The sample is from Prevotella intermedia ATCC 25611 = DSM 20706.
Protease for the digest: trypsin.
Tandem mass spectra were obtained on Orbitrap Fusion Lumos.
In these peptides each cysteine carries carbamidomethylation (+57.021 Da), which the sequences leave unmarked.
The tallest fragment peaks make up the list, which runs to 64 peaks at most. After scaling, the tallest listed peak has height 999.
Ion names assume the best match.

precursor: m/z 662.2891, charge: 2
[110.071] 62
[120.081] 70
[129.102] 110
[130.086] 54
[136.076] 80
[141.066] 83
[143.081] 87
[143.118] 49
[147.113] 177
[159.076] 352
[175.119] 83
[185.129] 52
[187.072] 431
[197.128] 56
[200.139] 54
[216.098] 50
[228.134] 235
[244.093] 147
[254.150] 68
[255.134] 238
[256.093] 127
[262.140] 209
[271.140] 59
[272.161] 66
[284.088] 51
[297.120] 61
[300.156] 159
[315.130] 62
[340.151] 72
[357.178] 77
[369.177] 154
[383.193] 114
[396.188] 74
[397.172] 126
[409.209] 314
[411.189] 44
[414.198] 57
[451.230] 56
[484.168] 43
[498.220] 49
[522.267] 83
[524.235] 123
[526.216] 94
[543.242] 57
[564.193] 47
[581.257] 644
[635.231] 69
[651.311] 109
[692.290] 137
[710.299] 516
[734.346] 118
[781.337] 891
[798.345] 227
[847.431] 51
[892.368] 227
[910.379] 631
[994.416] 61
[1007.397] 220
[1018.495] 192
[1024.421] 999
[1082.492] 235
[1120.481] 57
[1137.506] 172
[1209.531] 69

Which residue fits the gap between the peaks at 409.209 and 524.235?
A difference of 115.026 is observed; it matches aspartate (D), residue mass 115.027.

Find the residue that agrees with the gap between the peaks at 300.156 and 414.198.
It works out to 114.042, which fits asparagine (N) (residue mass 114.043).

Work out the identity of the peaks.
- 147.113: y(1)
- 262.140: y(2)
- 409.209: y(3)
- 524.235: y(4)
- 581.257: y(5)
- 710.299: y(6)
- 781.337: y(7)
- 910.379: y(8)
- 1024.421: y(9)
- 1137.506: y(10)
- 187.072: b(2)
- 300.156: b(3)
- 414.198: b(4)
- 543.242: b(5)
- 129.102: y(1)-H2O
- 130.086: y(1)-NH3
- 692.290: y(6)-H2O
- 892.368: y(8)-H2O
- 1007.397: y(9)-NH3
- 1120.481: y(10)-NH3
- 396.188: b(4)-H2O
- 397.172: b(4)-NH3
- 526.216: b(5)-NH3
- 159.076: a(2)
- 272.161: a(3)
- 185.129: int. AL
- 200.139: int. LN-CO
- 216.098: int. NE-CO
- 228.134: int. LN
- 244.093: int. NE
- 297.120: int. NEA-H2O
- 315.130: int. NEA
- 357.178: int. LNE
- 120.081: Imm-F

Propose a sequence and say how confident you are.
N(deam)ALNEAEGDFDK
Probability correct: 90%

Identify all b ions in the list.
b2, b3, b4 and b5.

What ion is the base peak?
Identity of m/z 1024.421: y(9) - the last 9 residues (NEAEGDFDK), charge 1+.